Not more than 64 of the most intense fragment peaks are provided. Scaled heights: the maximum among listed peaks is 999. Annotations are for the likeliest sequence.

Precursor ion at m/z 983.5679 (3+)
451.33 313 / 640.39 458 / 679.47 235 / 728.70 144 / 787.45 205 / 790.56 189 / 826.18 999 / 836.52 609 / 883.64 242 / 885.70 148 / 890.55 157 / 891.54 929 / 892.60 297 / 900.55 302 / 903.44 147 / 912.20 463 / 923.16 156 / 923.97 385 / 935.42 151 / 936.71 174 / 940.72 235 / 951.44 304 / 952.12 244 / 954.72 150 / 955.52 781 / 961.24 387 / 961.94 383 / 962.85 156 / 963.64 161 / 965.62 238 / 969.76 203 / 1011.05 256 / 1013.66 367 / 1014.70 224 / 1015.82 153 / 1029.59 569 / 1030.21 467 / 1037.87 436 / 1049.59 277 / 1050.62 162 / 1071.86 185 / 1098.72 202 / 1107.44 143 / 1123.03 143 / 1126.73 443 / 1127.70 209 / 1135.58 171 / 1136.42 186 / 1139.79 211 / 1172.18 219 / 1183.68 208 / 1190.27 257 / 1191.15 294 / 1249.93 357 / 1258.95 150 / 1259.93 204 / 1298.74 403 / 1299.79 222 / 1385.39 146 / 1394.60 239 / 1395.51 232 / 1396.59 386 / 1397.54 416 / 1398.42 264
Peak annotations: y1 = 451.33, y3 = 679.47, b4 = 787.45, y9^2+ = 790.56, y10^2+ = 826.18, y11^2+ = 883.64, y5 = 891.54, y5 iso1 = 892.60, b5 = 900.55, y12^2+ = 912.20, b6 = 1013.66, b6 iso1 = 1014.70, b14^2+ = 1029.59, a7 = 1098.72, b7 = 1126.73, b7 iso1 = 1127.70, b16^2+ = 1135.58, b18^2+ = 1249.93, b9 = 1298.74, b9 iso1 = 1299.79
Proposed peptide: [+304.2071]-ATFYLLIGN[+0.9840]ANAAK[+304.2071]PDLDK[+304.2071], 98%
Modifications: a TMTpro tag on the N-terminus, deamidation on N9, a TMTpro tag on K14 and a TMTpro tag on K19 | Monoisotopic mass: 2947.6840 Da | Share of listed intensity explained: 39% | Backbone bonds with an ion: 10 of 18 | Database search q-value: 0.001 | From protein: Mitochondrial import receptor subunit TOM70 (TOMM70, O94826) | Protein's organism: Homo sapiens | Order not fixed by the main ion series: A1-Y4, N11-K14, P15-D16, L17-D18

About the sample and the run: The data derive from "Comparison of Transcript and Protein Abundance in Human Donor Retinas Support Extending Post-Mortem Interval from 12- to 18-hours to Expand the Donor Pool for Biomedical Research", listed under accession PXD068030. Species of origin: Homo sapiens. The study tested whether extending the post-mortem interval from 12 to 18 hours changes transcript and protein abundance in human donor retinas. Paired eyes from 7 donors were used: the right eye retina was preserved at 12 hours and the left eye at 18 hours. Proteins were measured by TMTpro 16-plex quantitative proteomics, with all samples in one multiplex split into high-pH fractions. Sample conditions: material: retina (macular punch inferior to fovea); mixed in multiplex: post-mortem interval 12 h and 18 h, 7 donors; fraction: high pH fraction 40% acetonitrile. Digestion was done with trypsin. The instrument was Orbitrap Eclipse, and the fragmentation method was CID. Fragments were measured at unit resolution, so match them within 0.5 m/z.